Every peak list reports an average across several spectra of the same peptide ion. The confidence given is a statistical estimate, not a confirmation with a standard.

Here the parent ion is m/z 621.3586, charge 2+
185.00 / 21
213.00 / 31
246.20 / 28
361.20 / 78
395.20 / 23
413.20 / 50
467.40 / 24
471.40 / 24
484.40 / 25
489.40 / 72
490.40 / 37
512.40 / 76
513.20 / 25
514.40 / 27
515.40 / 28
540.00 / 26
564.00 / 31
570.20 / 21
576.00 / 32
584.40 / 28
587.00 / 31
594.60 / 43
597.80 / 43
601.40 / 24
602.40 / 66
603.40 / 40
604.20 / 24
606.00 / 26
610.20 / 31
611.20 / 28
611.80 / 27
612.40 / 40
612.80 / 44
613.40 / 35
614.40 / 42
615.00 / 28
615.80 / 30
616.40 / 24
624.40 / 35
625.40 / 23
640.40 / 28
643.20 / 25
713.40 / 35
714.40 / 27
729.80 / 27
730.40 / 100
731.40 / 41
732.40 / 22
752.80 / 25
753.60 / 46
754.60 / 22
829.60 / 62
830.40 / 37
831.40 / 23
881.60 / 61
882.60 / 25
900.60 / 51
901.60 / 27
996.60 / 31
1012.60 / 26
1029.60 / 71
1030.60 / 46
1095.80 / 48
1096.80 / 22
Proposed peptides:
- LVEAVQIQDVK (99%)
Mods: none | Formula: C55H96N14O18 | Explained intensity: 53% | Cleavages seen: 9 of 10
Explained peaks: 246.20 -> y2 | 361.20 -> y3 | 489.40 -> y4 | 602.40 -> y5 | 730.40 -> y6 | 829.60 -> y7 | 900.60 -> y8 | 1029.60 -> y9 | 515.40 -> y9^2 | 413.20 -> b4 | 512.40 -> b5 | 640.40 -> b6 | 753.60 -> b7 | 881.60 -> b8 | 996.60 -> b9 | 1095.80 -> b10 | 471.40 -> y4-H2O | 584.40 -> y5-H2O | 1012.60 -> y9-NH3 | 484.40 -> a5 | 612.80 -> p-H2O^2 | 731.40 -> y6 isotope | 754.60 -> b7 isotope | 830.40 -> y7 isotope | 901.60 -> y8 isotope | 1030.60 -> y9 isotope | 1096.80 -> b10 isotope

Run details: In terms of species, the sample is from Danio rerio. The technique used to fragment the peptides was CID. Expect fragment mass errors of up to 0.5 m/z.